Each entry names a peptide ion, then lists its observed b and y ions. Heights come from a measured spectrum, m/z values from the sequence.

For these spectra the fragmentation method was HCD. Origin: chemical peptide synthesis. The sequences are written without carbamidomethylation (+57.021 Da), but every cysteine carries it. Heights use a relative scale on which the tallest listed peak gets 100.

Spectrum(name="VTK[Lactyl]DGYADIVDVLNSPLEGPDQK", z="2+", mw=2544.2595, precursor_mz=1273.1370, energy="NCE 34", mz_values=[147.113, 201.123, 275.171, 390.198, 401.239, 487.251, 516.266, 544.273, 573.288, 673.315, 786.399, 807.388, 883.452, 922.415, 970.484, 1035.499, 1084.527, 1197.611, 1223.603, 1296.679, 1411.706, 1510.775, 1738.886], intensity_values=[10.0, 12.1, 22.8, 7.7, 7.3, 34.3, 12.9, 100.0, 8.2, 34.0, 11.0, 7.4, 78.8, 15.6, 42.2, 8.7, 28.4, 32.6, 9.3, 15.2, 22.7, 15.1, 9.1], ion=["y1", "b2", "y2", "y3", "b3", "y4", "b4", "y5", "b5", "y6", "y7", "b7", "y8", "b8", "y9", "b9", "y10", "y11", "y22^2+", "y12", "y13", "y14", "y16"])

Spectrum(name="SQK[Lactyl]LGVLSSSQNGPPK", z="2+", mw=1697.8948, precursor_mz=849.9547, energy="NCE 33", mz_values=[147.113, 216.098, 244.166, 341.218, 398.240, 416.214, 512.283, 529.298, 586.320, 640.341, 685.388, 727.373, 728.376, 814.405, 901.437, 1014.521, 1113.590, 1170.611, 1283.695, 1483.812], intensity_values=[3.4, 21.9, 5.7, 26.4, 15.9, 84.9, 13.3, 6.7, 6.1, 2.2, 5.1, 10.2, 3.1, 20.4, 62.3, 79.2, 17.2, 100.0, 47.5, 12.0], ion=["y1", "b2", "y2", "y3", "y4", "b3", "y5", "b4", "b5", "y6", "b6", "y7", "b14^2+", "y8", "y9", "y10", "y11", "y12", "y13", "y14"])

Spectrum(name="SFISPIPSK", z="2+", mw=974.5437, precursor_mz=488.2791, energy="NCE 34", mz_values=[147.113, 234.145, 235.108, 271.171, 331.198, 348.192, 444.282, 541.334, 628.366, 741.451], intensity_values=[19.1, 6.8, 31.0, 2.9, 100.0, 2.2, 2.1, 15.6, 31.1, 23.6], ion=["y1", "y2", "b2", "y5^2+", "y3", "b3", "y4", "y5", "y6", "y7"])

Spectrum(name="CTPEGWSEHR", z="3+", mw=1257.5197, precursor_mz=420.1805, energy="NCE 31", mz_values=[156.593, 175.119, 221.114, 262.086, 264.630, 312.178, 357.670, 386.180, 441.220, 450.702, 488.181, 499.228, 528.253, 549.752, 714.332, 771.353, 900.396], intensity_values=[6.8, 100.0, 1.4, 24.2, 7.6, 28.0, 2.2, 10.5, 20.8, 5.8, 1.5, 67.6, 37.7, 2.6, 6.2, 44.8, 39.4], ion=["y2^2+", "y1", "y3^2+", "b2", "y4^2+", "y2", "y5^2+", "y6^2+", "y3", "y7^2+", "b4", "y8^2+", "y4", "y9^2+", "y5", "y6", "y7"])

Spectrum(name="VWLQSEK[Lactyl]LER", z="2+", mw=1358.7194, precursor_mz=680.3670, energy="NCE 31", mz_values=[175.119, 286.155, 304.162, 399.239, 417.246, 472.248, 481.251, 527.298, 528.790, 537.793, 593.311, 617.362, 630.833, 746.404, 833.436, 943.488, 961.495, 1056.572, 1074.579, 1260.658], intensity_values=[21.4, 100.0, 10.6, 11.3, 9.6, 8.4, 2.3, 1.1, 2.6, 5.2, 0.4, 11.9, 3.1, 12.2, 62.0, 10.6, 67.5, 3.2, 99.2, 6.0], ion=["y1", "b2", "y2", "b3", "y3", "b7^2+", "y7^2+", "b4", "b8^2+", "y8^2+", "b9^2+", "y4", "y9^2+", "y5", "y6", "b7", "y7", "b8", "y8", "y9"])

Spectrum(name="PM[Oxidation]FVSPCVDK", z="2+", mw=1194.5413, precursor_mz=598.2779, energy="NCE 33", mz_values=[147.113, 245.095, 262.140, 361.208, 392.164, 491.232, 549.752, 578.264, 675.317], intensity_values=[23.8, 100.0, 32.7, 13.5, 31.3, 13.6, 11.7, 19.8, 4.5], ion=["y1", "b2", "y2", "y3", "b3", "b4", "y9^2+", "b5", "b6"])

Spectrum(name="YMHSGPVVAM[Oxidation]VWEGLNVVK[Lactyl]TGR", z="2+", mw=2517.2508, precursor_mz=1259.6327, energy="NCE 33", mz_values=[175.119, 232.140, 333.188, 432.170, 519.202, 533.304, 576.224, 632.373, 772.345, 845.484, 871.413, 942.450, 958.568, 1015.589, 1112.581, 1144.632, 1330.711, 1429.780, 1647.852], intensity_values=[25.3, 11.0, 16.0, 100.0, 28.7, 25.9, 23.2, 19.9, 24.0, 16.3, 26.1, 23.9, 9.0, 68.1, 14.4, 20.9, 54.0, 33.8, 14.1], ion=["y1", "y2", "y3", "b3", "b4", "y4", "b5", "y5", "b7", "y7", "b8", "b9", "y8", "y9", "y20^2+", "y10", "y11", "y12", "y14"])

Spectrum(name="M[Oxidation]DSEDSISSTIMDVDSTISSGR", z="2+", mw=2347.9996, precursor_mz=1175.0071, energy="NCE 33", mz_values=[175.119, 263.070, 406.204, 594.171, 707.368, 822.395, 921.464, 1036.491, 1167.531, 1280.615, 1468.695, 1555.727, 1668.811], intensity_values=[43.6, 44.6, 35.4, 31.1, 82.6, 36.1, 58.8, 57.3, 100.0, 35.8, 32.9, 68.1, 25.0], ion=["y1", "b2", "y4", "b5", "y7", "y8", "y9", "y10", "y11", "y12", "y14", "y15", "y16"])

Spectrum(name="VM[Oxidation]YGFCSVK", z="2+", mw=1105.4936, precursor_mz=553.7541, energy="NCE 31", mz_values=[147.113, 246.181, 247.111, 333.213, 410.174, 430.702, 467.196, 493.244, 697.334], intensity_values=[100.0, 26.1, 86.3, 33.7, 19.5, 5.9, 4.4, 1.3, 30.6], ion=["y1", "y2", "b2", "y3", "b3", "y7^2+", "b4", "y4", "y6"])

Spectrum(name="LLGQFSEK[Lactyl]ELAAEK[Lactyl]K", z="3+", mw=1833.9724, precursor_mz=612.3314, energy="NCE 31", mz_values=[147.113, 227.175, 274.158, 284.197, 309.676, 347.229, 476.271, 488.261, 530.798, 547.309, 552.782, 595.319, 618.346, 646.356, 712.369, 731.430, 775.398, 860.472, 975.515, 1104.557, 1217.641, 1288.678], intensity_values=[49.0, 24.1, 5.2, 3.6, 5.8, 47.8, 27.2, 23.2, 3.5, 36.0, 2.5, 63.4, 100.0, 12.4, 9.9, 62.5, 1.5, 10.8, 8.9, 26.9, 2.8, 1.6], ion=["y1", "b2", "y4^2+", "b3", "y5^2+", "y2", "y3", "b8^2+", "y8^2+", "y4", "b9^2+", "y9^2+", "y5", "b6", "y11^2+", "y6", "b7", "y7", "b8", "b9", "b10", "b11"])

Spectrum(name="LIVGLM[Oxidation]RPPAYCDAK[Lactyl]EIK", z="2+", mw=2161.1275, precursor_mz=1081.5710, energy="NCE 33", mz_values=[147.113, 227.175, 260.197, 383.265, 389.239, 496.349, 589.356, 660.393, 799.486], intensity_values=[69.7, 100.0, 96.7, 44.9, 38.6, 24.5, 36.4, 76.9, 34.4], ion=["y1", "b2", "y2", "b4", "y3", "b5", "y4", "y5", "b7"])

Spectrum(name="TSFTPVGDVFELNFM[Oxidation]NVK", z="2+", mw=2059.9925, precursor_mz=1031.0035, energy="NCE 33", mz_values=[147.113, 189.087, 246.181, 336.155, 360.224, 437.203, 507.260, 534.256, 579.287, 633.324, 654.328, 768.371, 805.373, 812.906, 863.429, 881.455, 904.441, 1010.498, 1157.566, 1256.634, 1293.636, 1371.661, 1428.683, 1527.751, 1624.804], intensity_values=[26.0, 64.8, 12.8, 63.9, 44.8, 64.9, 49.9, 9.6, 2.7, 11.2, 51.3, 70.2, 3.7, 36.8, 7.2, 69.7, 8.6, 62.4, 100.0, 35.8, 4.9, 21.1, 90.4, 21.2, 75.5], ion=["y1", "b2", "y2", "b3", "y3", "b4", "y4", "b5", "y9^2+", "b6", "y5", "y6", "b8", "y14^2+", "y15^2+", "y7", "b9", "y8", "y9", "y10", "b12", "y11", "y12", "y13", "y14"])

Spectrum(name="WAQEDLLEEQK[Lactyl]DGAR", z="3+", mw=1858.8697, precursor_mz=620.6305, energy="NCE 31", mz_values=[175.119, 246.156, 258.124, 303.178, 309.664, 386.182, 418.204, 438.215, 515.225, 559.278, 615.820, 618.321, 630.252, 743.336, 746.379, 779.357, 807.868, 843.386, 856.420, 875.422, 1004.464, 1117.548], intensity_values=[100.0, 23.9, 24.0, 79.3, 11.7, 25.0, 75.9, 1.9, 9.2, 7.2, 5.2, 91.3, 7.2, 25.4, 50.8, 5.6, 15.1, 7.0, 17.1, 72.9, 56.0, 0.8], ion=["y1", "y2", "b2", "y3", "y5^2+", "b3", "y4", "y7^2+", "b4", "y9^2+", "y10^2+", "y5", "b5", "b6", "y6", "b12^2+", "b13^2+", "b14^2+", "b7", "y7", "y8", "y9"])